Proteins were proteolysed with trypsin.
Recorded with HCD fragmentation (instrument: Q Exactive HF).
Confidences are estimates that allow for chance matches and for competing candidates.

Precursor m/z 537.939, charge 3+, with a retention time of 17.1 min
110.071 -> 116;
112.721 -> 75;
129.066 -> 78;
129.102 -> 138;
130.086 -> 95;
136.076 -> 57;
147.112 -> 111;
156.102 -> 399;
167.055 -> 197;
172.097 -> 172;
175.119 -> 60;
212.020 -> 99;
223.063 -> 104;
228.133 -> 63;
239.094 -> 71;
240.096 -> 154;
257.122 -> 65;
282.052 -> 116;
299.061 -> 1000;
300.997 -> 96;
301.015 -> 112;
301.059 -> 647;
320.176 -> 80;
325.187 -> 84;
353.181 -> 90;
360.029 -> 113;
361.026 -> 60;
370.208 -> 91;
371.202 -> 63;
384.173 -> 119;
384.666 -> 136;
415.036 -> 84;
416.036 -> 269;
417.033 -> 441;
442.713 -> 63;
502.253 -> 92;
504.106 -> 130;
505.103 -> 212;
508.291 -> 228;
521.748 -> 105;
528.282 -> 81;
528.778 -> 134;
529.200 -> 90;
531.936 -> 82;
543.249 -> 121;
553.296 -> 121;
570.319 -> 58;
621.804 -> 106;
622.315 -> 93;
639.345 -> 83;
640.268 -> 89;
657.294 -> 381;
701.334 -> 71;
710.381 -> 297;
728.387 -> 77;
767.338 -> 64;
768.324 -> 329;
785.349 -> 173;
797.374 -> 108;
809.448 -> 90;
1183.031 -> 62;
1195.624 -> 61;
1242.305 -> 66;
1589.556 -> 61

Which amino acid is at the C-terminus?
Lysine, written K.

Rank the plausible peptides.
QQLK[+72.0211]SAVQNGDSHK (prob. 0.90)

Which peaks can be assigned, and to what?
imm. H = 110.071, y(1)-H2O = 129.102, y(1)-NH3 = 130.086, y(1) = 147.112, b(2)-NH3 = 240.096, b(2) = 257.122, b(5)-H2O²⁺ = 320.176, b(3)-NH3 = 353.181, b(3) = 370.208, y(3) = 371.202, y(7)-H2O²⁺ = 384.173, y(7)-NH3²⁺ = 384.666, y(8)²⁺ = 442.713, y(10)²⁺ = 521.748, p-H2O³⁺ = 531.936, y(5) = 543.249, b(4)-NH3 = 553.296, b(4) = 570.319, y(11)²⁺ = 621.804, b(5)-H2O = 639.345, y(6)-NH3 = 640.268, y(6) = 657.294, b(6)-H2O = 710.381, b(6) = 728.387, y(7)-H2O = 767.338, y(7)-NH3 = 768.324, y(7) = 785.349, b(7)-H2O = 809.448

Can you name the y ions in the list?
y1, y3, y5, y6, y7, y8, y10 and y11.

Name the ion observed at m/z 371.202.
Ion y(3) is the peak at m/z 371.202: the last 3 residues (SHK), charge 1+.